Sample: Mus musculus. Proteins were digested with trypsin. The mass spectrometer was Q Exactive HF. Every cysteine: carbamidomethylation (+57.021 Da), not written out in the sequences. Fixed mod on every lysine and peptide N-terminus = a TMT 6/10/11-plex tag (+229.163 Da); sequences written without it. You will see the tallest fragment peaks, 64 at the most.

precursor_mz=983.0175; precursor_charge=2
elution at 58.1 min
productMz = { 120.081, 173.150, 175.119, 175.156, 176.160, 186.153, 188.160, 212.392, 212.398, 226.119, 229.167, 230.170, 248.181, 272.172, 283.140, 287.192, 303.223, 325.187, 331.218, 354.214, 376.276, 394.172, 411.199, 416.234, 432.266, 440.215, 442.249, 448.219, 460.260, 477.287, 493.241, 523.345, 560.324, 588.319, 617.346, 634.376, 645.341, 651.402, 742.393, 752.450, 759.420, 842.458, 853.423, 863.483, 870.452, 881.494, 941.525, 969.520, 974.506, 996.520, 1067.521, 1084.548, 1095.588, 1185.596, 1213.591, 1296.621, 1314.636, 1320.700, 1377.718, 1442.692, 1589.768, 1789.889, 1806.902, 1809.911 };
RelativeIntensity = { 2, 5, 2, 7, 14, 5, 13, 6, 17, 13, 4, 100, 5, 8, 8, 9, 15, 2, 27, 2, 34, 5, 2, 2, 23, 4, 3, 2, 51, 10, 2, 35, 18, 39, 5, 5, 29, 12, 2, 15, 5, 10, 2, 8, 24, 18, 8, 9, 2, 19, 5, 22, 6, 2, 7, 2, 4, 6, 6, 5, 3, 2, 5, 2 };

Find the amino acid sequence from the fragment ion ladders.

A precursor at m/z 983.0175 with charge 2+ means a neutral mass of 1964.020 Da.

y ions, from the C-terminus, starting at water plus a proton (19.018):
y1 376.276: +357.258 = K(+229.16)
y2 523.345: +147.069 = F
y3 651.402: +128.057 = Q
y4 752.450: +101.048 = T
y5 881.494: +129.044 = E
y6 996.520: +115.026 = D
y7 1095.588: +99.068 = V
y9 1320.700: +225.112 = a gap, perhaps P + Q
y10 1377.718: +57.018 = G
Last y -> MH+ (whole peptide): 587.31 = a gap (residues unknown)

b series, read from the N-terminus, beginning at a proton (1.007):
b1 331.218: +330.211 = T with the terminal +229.16
b2 460.260: +129.042 = E
b3 588.319: +128.059 = Q
b4 645.341: +57.022 = G
b5 742.393: +97.052 = P
b6 870.452: +128.059 = Q
b7 969.520: +99.068 = V
b8 1084.548: +115.028 = D
b9 1213.591: +129.043 = E
b10 1314.636: +101.045 = T
b11 1442.692: +128.056 = Q
b12 1589.768: +147.076 = F
Last b ion to whole peptide (MH+, less water): 357.25 = K(+229.16)

The matched sequence, TEQGPQVDETQFK, has a theoretical mass of 1964.026 Da.

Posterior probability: 99%
Annotation: y1 +K = 376.276, y2 +F = 523.345, y3 +Q = 651.402, y4 +T = 752.450, y5 +E = 881.494, y6 +D = 996.520, y7 +V = 1095.588, y9 +PQ = 1320.700, y10 +G = 1377.718, b1 +T = 331.218, b2 +E = 460.260, b3 +Q = 588.319, b4 +G = 645.341, b5 +P = 742.393, b6 +Q = 870.452, b7 +V = 969.520, b8 +D = 1084.548, b9 +E = 1213.591, b10 +T = 1314.636, b11 +Q = 1442.692, b12 +F = 1589.768, y3-NH3 = 634.376, y5-H2O = 863.483, b2-H2O = 442.249, b6-NH3 = 853.423, b8-NH3 = 1067.521, b10-H2O = 1296.621, a1 = 303.223, a2 = 432.266, a3 = 560.324, a4 = 617.346, a6 = 842.458, a7 = 941.525, a9 = 1185.596, precursor-NH3(2+) = 974.506, PQ internal = 226.119, QGP internal = 283.140, PQV internal = 325.187, QGPQ internal = 411.199, PQVD internal = 440.215, F immonium = 120.081, whole tag = 230.170